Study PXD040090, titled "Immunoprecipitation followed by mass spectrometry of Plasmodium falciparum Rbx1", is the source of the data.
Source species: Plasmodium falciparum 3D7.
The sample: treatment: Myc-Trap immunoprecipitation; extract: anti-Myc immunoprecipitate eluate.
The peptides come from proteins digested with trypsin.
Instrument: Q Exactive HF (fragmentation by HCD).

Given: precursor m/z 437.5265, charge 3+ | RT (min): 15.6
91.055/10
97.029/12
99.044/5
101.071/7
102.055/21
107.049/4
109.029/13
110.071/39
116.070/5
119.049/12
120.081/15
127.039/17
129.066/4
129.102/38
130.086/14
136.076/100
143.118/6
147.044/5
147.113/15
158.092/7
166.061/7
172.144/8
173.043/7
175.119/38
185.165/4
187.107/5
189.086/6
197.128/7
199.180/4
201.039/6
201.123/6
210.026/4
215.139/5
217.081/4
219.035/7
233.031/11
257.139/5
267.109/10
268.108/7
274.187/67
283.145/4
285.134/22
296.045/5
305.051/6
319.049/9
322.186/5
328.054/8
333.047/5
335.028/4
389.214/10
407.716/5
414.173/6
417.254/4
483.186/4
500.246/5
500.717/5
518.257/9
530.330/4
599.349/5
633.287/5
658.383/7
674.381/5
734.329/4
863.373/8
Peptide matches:
1) YFHETDEDVR [0.99]
PTMs: none
Monoisotopic mass: 1309.5575 Da
Share of listed intensity explained: 55%
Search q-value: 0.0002
Source protein: Triosephosphate isomerase (TPI, Q7KQM0)
Order taken from the database: Y1-F2
Interpreted peaks: 102.06 is E immonium, 110.07 is H immonium, 120.08 is F immonium, 136.08 is Y immonium, 158.09 is y1-NH3, 175.12 is y1, 189.09 is internal TD-CO, 217.08 is internal TD, 257.14 is internal FH-CO, 267.11 is internal HE, 274.19 is y2, 283.15 is a2, 285.13 is internal FH, 389.21 is y3, 414.17 is internal FHE, 483.19 is internal HETD, 500.25 is y4-H2O, 500.72 is y8²⁺, 518.26 is y4, 633.29 is y5, 734.33 is y6, 863.37 is y7